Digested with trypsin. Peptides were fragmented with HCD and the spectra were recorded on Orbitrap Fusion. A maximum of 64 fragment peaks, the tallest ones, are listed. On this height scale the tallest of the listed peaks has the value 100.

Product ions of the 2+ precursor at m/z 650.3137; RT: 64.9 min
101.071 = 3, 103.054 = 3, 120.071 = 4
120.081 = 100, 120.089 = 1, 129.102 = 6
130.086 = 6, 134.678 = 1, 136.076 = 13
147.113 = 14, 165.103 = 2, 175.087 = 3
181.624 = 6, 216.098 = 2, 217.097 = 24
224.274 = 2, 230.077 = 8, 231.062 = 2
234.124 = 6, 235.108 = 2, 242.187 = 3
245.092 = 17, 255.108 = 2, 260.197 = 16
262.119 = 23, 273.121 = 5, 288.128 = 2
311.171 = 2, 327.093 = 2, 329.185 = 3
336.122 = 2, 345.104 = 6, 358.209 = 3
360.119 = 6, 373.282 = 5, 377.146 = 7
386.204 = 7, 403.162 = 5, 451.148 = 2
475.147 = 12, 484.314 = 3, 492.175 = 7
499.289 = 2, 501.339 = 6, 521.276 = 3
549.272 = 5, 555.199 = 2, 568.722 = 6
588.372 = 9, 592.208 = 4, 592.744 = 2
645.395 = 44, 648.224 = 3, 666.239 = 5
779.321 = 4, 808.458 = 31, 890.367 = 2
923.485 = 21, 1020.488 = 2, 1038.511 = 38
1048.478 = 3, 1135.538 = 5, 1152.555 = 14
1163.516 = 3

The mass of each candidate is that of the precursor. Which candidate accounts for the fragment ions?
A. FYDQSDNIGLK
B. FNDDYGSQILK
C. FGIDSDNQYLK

Answer: B
Ion matches (b and y): 3 for A, 13 for B and 3 for C.

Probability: 0.99
Annotated peaks: 101.07 imm Q | 120.08 imm F | 129.10 y1-18 | 130.09 y1-17 | 136.08 imm Y | 147.11 y1 | 216.10 int SQ | 230.08 int ND | 231.06 int DD | 234.12 a2 | 242.19 y2-18 | 245.09 b2-17 | 255.11 int GSQ-18 | 260.20 y2 | 262.12 b2 | 273.12 int GSQ | 311.17 int SQI-18 | 329.19 int SQI | 336.12 int DYG | 345.10 int NDD | 360.12 b3-17 | 373.28 y3 | 377.15 b3 | 386.20 int GSQI | 451.15 int DDYG | 475.15 b4-17 | 484.31 y4-17 | 492.18 b4 | 501.34 y4 | 588.37 y5 | 645.40 y6 | 808.46 y7 | 923.49 y8 | 1038.51 y9 | 1135.54 y10-17 | 1152.56 y10